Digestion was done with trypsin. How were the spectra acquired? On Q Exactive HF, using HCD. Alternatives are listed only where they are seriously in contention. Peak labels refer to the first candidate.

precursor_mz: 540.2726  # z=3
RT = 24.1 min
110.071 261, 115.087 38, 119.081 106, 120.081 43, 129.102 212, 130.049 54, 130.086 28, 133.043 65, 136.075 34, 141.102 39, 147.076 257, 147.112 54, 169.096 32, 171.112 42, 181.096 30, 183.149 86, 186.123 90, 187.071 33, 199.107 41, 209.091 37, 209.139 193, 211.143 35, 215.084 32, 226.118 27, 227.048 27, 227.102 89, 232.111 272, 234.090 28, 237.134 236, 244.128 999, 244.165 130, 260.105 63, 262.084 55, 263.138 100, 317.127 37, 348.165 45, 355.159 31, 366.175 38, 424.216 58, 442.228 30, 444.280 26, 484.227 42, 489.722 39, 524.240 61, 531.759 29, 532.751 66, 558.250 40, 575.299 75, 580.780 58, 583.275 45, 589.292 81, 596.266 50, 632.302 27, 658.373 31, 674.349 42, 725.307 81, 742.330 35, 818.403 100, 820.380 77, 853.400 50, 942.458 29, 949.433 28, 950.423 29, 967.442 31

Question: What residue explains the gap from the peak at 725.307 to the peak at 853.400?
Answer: The gap is 128.093, which matches lysine (K), residue mass 128.095.

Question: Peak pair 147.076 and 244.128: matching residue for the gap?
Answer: Gap of 97.052 observed, consistent with residue mass 97.053 for proline (P).

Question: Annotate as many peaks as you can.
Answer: 147.08: y1; 244.13: y2; 442.23: y4; 237.13: b2; 366.18: b3; 596.27: b5; 725.31: b6; 853.40: b7; 967.44: b8; 484.23: b8^2; 532.75: b9^2; 589.29: b10^2; 130.05: y1-NH3; 226.12: y2-H2O; 227.10: y2-NH3; 424.22: y4-H2O; 348.17: b3-H2O; 949.43: b8-H2O; 950.42: b8-NH3; 524.24: b9-NH3^2; 580.78: b10-NH3^2; 209.14: a2; 171.11: internal PT-CO; 181.10: internal PT-H2O; 183.15: internal PL-CO; 199.11: internal PT; 211.14: internal PL; 110.07: immonium H

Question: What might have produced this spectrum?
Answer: HVETEEKNPLPTPQ [99%]

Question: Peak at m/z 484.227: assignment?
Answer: The m/z 484.227 peak is b8^2, meaning the first 8 residues (HVETEEKN), charge 2+.

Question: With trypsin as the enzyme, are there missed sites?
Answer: Missed cleavages: 1; C-terminal to K7.